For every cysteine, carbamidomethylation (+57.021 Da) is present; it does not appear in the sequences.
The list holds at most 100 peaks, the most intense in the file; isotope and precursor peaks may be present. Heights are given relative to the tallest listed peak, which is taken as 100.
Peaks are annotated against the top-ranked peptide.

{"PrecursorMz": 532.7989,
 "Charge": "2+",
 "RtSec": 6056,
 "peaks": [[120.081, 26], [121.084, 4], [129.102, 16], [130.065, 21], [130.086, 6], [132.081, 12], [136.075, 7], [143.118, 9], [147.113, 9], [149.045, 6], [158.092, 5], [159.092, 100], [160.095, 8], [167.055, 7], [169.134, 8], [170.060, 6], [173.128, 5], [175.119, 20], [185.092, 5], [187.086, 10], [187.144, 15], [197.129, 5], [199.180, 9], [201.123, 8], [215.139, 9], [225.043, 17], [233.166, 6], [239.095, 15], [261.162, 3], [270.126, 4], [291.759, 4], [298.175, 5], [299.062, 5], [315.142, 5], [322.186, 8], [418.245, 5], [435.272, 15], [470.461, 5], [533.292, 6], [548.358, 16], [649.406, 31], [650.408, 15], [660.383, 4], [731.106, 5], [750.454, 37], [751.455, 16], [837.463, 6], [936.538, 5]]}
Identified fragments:
ion	m/z
y1	175.119
y2	322.186
y3	435.272
y4	548.358
y5	649.406
y6	750.454
y7	936.538
b3	315.142
y1-NH3	158.092
y3-NH3	418.245
int. TI-CO	187.144
int. TI-H2O	197.129
int. TI	215.139
int. LF-CO	233.166
int. LF	261.162
imm. F	120.081
imm. W	159.092
imm. F isotope	121.084
imm. W isotope	160.095
y5 isotope	650.408
y6 isotope	751.455
Best hit: GAWTTILFR
P(correct): 99%
Elemental formula: C51H77N13O12 | Calculated monoisotopic mass: 1063.5815 Da | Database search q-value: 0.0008

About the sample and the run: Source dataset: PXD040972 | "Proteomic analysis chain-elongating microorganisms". Protease used: trypsin. The measurements used Q Exactive as the mass spectrometer and HCD for fragmentation.